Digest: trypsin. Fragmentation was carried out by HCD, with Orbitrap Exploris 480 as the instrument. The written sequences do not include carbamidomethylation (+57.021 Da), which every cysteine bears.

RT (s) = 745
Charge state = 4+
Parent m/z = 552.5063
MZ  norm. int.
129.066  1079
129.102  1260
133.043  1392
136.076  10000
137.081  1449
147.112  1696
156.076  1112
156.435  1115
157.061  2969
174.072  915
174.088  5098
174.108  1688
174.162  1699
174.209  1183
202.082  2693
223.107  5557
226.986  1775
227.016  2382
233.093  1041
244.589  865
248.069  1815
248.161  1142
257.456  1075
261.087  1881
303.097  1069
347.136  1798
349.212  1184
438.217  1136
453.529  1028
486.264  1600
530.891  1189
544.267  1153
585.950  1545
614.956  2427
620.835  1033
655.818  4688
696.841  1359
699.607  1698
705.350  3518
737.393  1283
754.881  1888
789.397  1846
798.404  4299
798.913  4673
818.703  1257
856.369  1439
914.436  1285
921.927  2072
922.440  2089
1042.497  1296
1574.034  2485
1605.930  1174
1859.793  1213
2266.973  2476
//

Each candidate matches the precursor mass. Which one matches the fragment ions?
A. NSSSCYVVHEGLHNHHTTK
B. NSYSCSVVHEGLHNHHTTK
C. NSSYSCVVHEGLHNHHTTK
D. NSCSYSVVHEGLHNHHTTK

B, peptide NSYSCSVVHEGLHNHHTTK.

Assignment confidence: 99%
Identified fragments: y1-H2O at 129.102, C(cam) immonium at 133.043, Y immonium at 136.076, Y immonium isotope at 137.081, y1 at 147.112, a2 at 174.088, b2 at 202.082, internal SC at 248.069, y2 at 248.161, b3-H2O at 347.136, y3 at 349.212, y4 at 486.264, y15+++ at 585.950, y16+++ at 614.956, y11++ at 655.818, y12-NH3++ at 696.841, y12++ at 705.350, y13++ at 754.881, y14-H2O++ at 789.397, y14++ at 798.404, y14++ isotope at 798.913, y16++ at 921.927